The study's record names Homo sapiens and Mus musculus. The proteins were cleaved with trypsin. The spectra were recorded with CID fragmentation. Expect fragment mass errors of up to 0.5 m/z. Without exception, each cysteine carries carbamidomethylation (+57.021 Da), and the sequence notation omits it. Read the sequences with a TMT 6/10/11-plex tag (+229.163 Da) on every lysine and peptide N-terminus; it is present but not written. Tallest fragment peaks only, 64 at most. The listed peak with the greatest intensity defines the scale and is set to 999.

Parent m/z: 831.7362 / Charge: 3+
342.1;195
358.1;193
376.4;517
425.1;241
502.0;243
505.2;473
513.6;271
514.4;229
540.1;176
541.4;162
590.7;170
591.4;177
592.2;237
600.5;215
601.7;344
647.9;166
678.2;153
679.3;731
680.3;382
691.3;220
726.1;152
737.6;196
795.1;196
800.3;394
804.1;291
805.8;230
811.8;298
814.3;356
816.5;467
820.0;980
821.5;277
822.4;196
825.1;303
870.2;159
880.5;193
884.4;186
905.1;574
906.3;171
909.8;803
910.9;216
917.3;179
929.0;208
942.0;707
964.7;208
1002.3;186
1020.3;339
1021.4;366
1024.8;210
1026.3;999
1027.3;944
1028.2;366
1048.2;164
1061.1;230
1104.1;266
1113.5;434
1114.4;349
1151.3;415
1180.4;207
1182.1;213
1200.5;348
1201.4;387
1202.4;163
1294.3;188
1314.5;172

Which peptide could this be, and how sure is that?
{"QFSSPEDCLSSPEFLDHIR": "near certain"}

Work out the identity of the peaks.
y8 = 1026.3; b4 = 679.3; b2 = 505.2; y9 = 1113.5; y6 = 800.3; b4 isotope = 680.3; y9 isotope = 1114.4; y10 = 1200.5; b7 = 1020.3; y3 = 425.1; b3 = 592.2; y10++ = 600.5; b8 = 1180.4; y12++ = 737.6; y13++ = 795.1; b1 = 358.1; b7-H2O = 1002.3; y4 = 540.1